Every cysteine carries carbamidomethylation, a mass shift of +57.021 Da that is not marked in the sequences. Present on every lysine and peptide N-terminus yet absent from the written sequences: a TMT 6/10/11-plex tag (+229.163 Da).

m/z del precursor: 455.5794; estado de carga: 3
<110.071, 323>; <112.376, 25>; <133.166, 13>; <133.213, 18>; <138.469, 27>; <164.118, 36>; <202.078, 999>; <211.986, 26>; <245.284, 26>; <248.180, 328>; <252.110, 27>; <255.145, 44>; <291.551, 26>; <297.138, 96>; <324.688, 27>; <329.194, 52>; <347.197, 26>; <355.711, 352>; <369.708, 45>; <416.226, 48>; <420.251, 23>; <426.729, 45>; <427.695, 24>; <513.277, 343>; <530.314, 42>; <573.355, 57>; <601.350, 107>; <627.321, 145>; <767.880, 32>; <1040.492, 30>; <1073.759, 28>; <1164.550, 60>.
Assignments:
- H immonium, 110.071
- y2-NH3, 255.145
- y3, 329.194
- b5(2+), 369.708
- y4, 416.226
- b6(2+), 426.729
- y5, 513.277
- b3, 530.314
- a4, 573.355
- b4, 601.350
- y6, 627.321
Candidates, best first:
#1 VSNAHNPSGPR (confidence 0.99)
Modifications: only the fixed ones; Calculated mass: 1363.7160 Da; Precursor mass error: +0.3 ppm; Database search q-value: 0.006; Protein: PorT family protein (EU348_04925, A0A411DJL2); Protein positions: 38-48; Neutral mass: 1363.716 Da; Order not shown by the fragments: V1-N3, G9-R11

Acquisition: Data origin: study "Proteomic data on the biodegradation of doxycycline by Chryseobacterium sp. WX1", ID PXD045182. Sample from Chryseobacterium sp. P567. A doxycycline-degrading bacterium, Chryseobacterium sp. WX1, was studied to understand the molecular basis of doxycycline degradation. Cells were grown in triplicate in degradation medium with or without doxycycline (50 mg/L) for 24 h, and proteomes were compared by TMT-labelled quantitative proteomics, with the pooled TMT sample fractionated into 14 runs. Sample conditions: strain: WX1; material: cells; time: 24 h; medium: doxycycline degradation medium. The protease here was trypsin. Data were collected with HCD fragmentation on Orbitrap Exploris 480.